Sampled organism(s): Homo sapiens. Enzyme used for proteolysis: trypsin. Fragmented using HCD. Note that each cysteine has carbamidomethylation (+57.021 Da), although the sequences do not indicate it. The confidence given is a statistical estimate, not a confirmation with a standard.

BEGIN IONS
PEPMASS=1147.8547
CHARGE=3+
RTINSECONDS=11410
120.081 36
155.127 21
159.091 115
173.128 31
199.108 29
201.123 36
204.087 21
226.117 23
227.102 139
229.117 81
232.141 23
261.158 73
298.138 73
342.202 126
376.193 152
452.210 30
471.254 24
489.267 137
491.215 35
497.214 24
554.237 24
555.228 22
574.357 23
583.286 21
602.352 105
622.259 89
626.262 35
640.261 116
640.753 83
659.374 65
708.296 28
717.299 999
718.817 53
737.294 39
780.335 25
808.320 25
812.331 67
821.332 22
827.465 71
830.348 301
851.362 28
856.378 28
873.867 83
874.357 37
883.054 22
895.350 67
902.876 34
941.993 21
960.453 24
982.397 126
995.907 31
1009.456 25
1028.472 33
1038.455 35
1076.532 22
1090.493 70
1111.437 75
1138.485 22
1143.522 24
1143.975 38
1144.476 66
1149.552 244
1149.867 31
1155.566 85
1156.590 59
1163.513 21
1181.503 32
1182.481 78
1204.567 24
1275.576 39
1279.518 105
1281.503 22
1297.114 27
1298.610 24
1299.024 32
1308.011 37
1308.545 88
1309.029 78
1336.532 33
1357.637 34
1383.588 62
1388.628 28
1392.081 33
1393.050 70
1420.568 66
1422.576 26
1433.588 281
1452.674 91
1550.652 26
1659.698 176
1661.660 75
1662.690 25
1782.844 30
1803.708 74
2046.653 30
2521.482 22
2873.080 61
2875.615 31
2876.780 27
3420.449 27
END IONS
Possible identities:
#1 EVIFLGPAPACPEAWGSPEPGPAESSADMDGSGR 0.99
PTMs: only the fixed ones
Bonds covered: 22 of 33
From protein: Synemin (SYNM, O15061)
Organism: Homo sapiens
Annotated peaks:
* 120.081 = immonium F
* 159.091 = immonium W
* 199.108 = PE-CO internal
* 201.123 = a2
* 226.117 = GPA internal
* 227.102 = PE internal
* 229.117 = b2
* 232.141 = y2
* 261.158 = IF internal
* 298.138 = PEA internal
* 342.202 = b3
* 376.193 = y4
* 452.210 = PGPAE internal
* 471.254 = b4-H2O
* 489.267 = b4
* 491.215 = y5
* 497.214 = PAPAC internal
* 574.357 = a5
* 602.352 = b5
* 622.259 = y6
* 626.262 = PACPEA internal
* 640.261 = y13++
* 659.374 = b6
* 708.296 = y15-H2O++
* 717.299 = y15++
* 737.294 = y7
* 808.320 = y8
* 821.332 = y17-H2O++
* 827.465 = b8
* 830.348 = y17++
* 873.867 = y18++
* 895.350 = y9
* 982.397 = y10
* 1111.437 = y11
* 1143.975 = y23++
* 1144.476 = y23++ iso1
* 1155.566 = b11
* 1182.481 = y12
* 1279.518 = y13
* 1299.024 = y26-H2O++
* 1336.532 = y14
* 1383.588 = y28-NH3++
* 1392.081 = y28++
* 1433.588 = y15
* 1550.652 = y31++
* 1659.698 = y17
* 1782.844 = b17